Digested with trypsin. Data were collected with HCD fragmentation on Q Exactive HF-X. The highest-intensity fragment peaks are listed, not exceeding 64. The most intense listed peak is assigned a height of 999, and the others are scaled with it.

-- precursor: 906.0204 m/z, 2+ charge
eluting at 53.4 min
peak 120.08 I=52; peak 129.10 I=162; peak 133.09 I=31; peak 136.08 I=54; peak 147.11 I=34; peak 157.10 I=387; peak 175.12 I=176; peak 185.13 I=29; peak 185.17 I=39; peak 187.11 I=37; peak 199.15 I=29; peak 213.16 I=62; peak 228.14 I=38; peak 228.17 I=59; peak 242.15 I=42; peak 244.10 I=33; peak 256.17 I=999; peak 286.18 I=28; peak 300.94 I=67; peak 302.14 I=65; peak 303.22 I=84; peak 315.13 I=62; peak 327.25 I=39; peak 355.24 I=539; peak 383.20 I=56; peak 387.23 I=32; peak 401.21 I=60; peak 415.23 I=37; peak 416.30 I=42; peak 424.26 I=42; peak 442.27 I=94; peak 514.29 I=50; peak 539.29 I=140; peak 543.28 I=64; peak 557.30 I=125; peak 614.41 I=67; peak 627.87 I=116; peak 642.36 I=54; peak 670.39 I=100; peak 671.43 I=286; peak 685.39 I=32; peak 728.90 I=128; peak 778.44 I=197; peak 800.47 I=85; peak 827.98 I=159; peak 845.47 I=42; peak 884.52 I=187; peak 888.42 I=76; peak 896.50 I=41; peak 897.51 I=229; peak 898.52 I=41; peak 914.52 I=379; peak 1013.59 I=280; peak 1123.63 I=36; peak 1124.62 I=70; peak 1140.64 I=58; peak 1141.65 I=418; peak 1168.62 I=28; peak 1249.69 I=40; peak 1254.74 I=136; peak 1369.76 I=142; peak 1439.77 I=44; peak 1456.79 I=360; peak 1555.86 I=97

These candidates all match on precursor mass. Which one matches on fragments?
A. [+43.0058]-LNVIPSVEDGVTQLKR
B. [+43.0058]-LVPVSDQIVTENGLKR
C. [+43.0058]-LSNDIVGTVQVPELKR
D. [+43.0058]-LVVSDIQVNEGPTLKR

Candidate D.

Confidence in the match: 0.90
Fragment assignments: a1 at 129.10 | b1 at 157.10 | y1 at 175.12 | VS internal at 187.11 | VV internal at 199.15 | QV internal at 228.14 | a2 at 228.17 | IQ internal at 242.15 | NE internal at 244.10 | b2 at 256.17 | VVS internal at 286.18 | VSD internal at 302.14 | y2 at 303.22 | a3 at 327.25 | b3 at 355.24 | VVSD internal at 401.21 | VSDI internal at 415.23 | y3 at 416.30 | b4-18 at 424.26 | b4 at 442.27 | b5-18 at 539.29 | b5 at 557.30 | y11(2+) at 627.87 | b6 at 670.39 | y6 at 671.43 | y12(2+) at 685.39 | y13(2+) at 728.90 | y14(2+) at 778.44 | y7 at 800.47 | y15(2+) at 827.98 | y8 at 914.52 | y9 at 1013.59 | y10-17 at 1124.62 | y10 at 1141.65 | y11 at 1254.74 | y12 at 1369.76 | y13-17 at 1439.77 | y13 at 1456.79 | y14 at 1555.86